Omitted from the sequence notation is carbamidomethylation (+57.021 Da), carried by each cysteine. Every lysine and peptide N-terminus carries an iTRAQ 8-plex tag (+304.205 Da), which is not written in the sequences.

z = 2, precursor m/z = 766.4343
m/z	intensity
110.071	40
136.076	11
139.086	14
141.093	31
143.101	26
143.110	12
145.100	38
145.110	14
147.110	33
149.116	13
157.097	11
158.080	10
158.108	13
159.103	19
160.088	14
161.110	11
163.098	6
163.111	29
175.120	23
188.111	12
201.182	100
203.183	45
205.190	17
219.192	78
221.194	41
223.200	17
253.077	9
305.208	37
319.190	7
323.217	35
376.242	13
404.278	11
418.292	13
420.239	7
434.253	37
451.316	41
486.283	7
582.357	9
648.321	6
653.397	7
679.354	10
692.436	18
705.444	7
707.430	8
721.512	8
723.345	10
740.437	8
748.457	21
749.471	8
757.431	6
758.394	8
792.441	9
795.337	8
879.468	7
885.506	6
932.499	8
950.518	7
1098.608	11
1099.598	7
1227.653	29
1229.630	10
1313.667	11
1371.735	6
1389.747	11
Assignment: ETGSLSAMK
ID confidence: probable
Elemental formula: C51[13C]14H114N16[15N]2O21S | Calculated mass: 1530.8537 Da | Share of listed intensity explained: 14% | Bond coverage: 6 of 8 | Protein: Actin-related protein 2/3 complex subunit (C7M84_002314, A0A3R7N738) | Location: 296-304 | Neutral mass: 1530.854 Da | Order taken from the database: T2-S4
Annotated peaks: 451.32 [y1] | 434.25 [b1] | 1098.61 [y8] | 679.35 [b4] | 582.36 [y2] | 792.44 [b5] | 740.44 [y4] | 932.50 [b7-H2O] | 950.52 [b7] | 653.40 [y3] | 879.47 [b6] | 757.43 [precursor-H2O++]

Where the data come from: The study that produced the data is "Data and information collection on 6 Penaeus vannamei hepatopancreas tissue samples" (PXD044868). This one is from Penaeus vannamei. The sample: material: hepatopancreas; treatment: white spot syndrome virus infection; time: 12 h post infection. The protein sample was treated with trypsin for digestion. Data were collected on Q Exactive HF.